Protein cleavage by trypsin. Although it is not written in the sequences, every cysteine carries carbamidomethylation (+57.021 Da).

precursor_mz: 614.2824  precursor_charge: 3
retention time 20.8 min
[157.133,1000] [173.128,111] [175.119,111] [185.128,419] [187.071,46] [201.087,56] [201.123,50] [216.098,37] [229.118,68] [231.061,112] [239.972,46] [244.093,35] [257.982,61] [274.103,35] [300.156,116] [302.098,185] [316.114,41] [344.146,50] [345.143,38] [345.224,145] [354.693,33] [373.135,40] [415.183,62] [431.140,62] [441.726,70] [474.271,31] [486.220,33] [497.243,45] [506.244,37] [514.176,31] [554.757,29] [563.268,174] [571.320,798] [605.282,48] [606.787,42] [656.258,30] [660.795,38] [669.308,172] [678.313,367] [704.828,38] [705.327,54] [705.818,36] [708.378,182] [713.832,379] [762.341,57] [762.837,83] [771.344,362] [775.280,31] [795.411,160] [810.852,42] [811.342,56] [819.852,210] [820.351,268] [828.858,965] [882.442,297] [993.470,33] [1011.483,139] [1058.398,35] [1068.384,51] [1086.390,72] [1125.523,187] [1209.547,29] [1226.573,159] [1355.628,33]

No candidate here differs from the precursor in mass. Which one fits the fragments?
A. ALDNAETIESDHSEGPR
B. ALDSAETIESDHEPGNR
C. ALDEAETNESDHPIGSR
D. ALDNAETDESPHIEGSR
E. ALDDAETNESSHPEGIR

The answer is E, ALDDAETNESSHPEGIR. Count of matched b and y ions: 5 for A, 5 for B, 6 for C, 10 for D and 23 for E.

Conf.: 99%
Assignments:
- y1, 175.12
- y3, 345.22
- y4, 474.27
- y5, 571.32
- y6, 708.38
- y6^2, 354.69
- y7, 795.41
- y8, 882.44
- y8^2, 441.73
- y9, 1011.48
- y9^2, 506.24
- y10, 1125.52
- y10^2, 563.27
- y11, 1226.57
- y12, 1355.63
- y12^2, 678.31
- y13^2, 713.83
- y14^2, 771.34
- y15^2, 828.86
- b2, 185.13
- b3, 300.16
- b4, 415.18
- b5, 486.22
- y9-18, 993.47
- y9-18^2, 497.24
- y10-17^2, 554.76
- y11-17, 1209.55
- y11-17^2, 605.28
- y12-18^2, 669.31
- y13-18^2, 704.83
- y14-18^2, 762.34
- y14-17^2, 762.84
- y15-18^2, 819.85
- y15-17^2, 820.35
- a2, 157.13
- int. DA, 187.07
- int. AE, 201.09
- int. LD-28, 201.12
- int. TN, 216.10
- int. LD, 229.12
- int. DD, 231.06
- int. NE, 244.09
- int. DDA, 302.10
- int. DAE, 316.11
- int. LDD, 344.15
- int. ETN, 345.14
- int. DDAE, 431.14
- y13-18^2 iso1, 705.33